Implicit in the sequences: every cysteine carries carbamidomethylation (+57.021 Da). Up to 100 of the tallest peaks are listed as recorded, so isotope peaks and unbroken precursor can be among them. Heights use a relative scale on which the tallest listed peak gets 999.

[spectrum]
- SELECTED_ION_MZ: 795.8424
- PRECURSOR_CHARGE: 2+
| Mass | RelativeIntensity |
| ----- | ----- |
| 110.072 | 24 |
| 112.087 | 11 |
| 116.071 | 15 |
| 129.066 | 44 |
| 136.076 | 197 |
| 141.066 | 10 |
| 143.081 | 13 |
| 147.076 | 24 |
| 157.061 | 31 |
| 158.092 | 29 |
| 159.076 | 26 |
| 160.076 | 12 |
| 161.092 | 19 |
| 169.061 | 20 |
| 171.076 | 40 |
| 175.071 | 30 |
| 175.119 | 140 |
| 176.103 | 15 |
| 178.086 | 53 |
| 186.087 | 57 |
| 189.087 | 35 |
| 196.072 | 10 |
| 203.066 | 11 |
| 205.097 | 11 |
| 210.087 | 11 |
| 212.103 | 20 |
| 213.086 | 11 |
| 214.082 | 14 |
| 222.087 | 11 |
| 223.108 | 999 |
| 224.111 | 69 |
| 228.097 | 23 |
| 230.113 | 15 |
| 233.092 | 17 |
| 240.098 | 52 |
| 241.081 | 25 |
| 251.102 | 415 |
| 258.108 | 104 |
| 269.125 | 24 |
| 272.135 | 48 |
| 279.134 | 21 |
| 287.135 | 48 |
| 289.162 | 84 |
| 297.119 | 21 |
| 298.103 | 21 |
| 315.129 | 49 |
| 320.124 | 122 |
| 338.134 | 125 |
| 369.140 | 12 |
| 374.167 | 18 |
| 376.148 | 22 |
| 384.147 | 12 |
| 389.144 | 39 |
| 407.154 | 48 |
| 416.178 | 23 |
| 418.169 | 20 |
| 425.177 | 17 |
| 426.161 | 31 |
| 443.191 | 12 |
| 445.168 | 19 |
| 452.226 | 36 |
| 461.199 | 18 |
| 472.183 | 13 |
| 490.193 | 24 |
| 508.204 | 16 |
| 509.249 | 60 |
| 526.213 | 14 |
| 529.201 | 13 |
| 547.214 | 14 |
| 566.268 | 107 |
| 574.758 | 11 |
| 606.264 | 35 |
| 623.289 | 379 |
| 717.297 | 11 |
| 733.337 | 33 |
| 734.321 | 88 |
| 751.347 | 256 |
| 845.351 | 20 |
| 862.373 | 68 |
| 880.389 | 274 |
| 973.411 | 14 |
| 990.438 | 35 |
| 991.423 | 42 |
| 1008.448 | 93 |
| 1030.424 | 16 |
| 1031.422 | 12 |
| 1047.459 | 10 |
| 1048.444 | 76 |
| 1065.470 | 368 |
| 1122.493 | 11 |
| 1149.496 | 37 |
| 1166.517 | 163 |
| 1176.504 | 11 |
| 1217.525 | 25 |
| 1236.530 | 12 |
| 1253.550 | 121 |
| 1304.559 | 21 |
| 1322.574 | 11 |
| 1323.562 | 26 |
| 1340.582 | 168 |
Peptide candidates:
1. SYSSTGQEQGGGYNR - high, 99%
Elemental formula: C64H95N21O27; Theoretical neutral mass: 1589.6706 Da; Precursor mass error: -0.2 ppm; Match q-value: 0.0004; From protein: 5'-3' exoribonuclease (LOC118275454, A0A9R0EP69); Location: 854-868; Protein's organism: Spodoptera frugiperda; Measured neutral mass: 1589.670 Da
Peak assignments: 112.087 -> Imm-R-NH3; 136.076 -> Imm-Y; 141.066 -> int. TG-H2O; 147.076 -> int. SS-CO; 157.061 -> int. SS-H2O; 158.092 -> y1-NH3; 159.076 -> int. TG; 161.092 -> int. ST-CO; 171.076 -> int. ST-H2O; 175.071 -> int. SS; 175.119 -> y1; 186.087 -> int. GQ; 189.087 -> int. ST; 223.108 -> a2; 224.111 -> a2+i; 230.113 -> int. QE-CO; 233.092 -> b2-H2O; 240.098 -> int. QE-H2O; 251.102 -> b2; 258.108 -> int. QE; 269.125 -> int. TGQ-H2O; 272.135 -> y2-NH3; 287.135 -> int. TGQ; 289.162 -> y2; 297.119 -> int. GQE-H2O; 315.129 -> int. GQE; 320.124 -> b3-H2O; 338.134 -> b3; 374.167 -> int. STGQ; 407.154 -> b4-H2O; 416.178 -> int. TGQE; 443.191 -> int. GQEQ; 452.226 -> y3; 508.204 -> b5-H2O; 509.249 -> y4; 526.213 -> b5; 566.268 -> y5; 574.758 -> y11-H2O^2; 606.264 -> y6-NH3; 623.289 -> y6; 734.321 -> y7-NH3; 751.347 -> y7; 862.373 -> y8-H2O; 880.389 -> y8; 990.438 -> y9-H2O; 991.423 -> y9-NH3; 1008.448 -> y9; 1047.459 -> y10-H2O; 1048.444 -> y10-NH3; 1065.470 -> y10; 1149.496 -> y11-NH3; 1166.517 -> y11; 1236.530 -> y12-NH3; 1253.550 -> y12; 1322.574 -> y13-H2O; 1323.562 -> y13-NH3; 1340.582 -> y13

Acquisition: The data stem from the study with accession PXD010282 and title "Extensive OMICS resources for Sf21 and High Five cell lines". Species listed for the study: Spodoptera frugiperda and Trichoplusia ni. Sample conditions: strain: Sf21; material: cells; extract: tryptic peptides, high pH reversed-phase prefractionated; method: MaxQuant Andromeda peak list, HCD FTMS. Protease used: trypsin. Charge deconvolution was applied to those fragments whose charge was readable.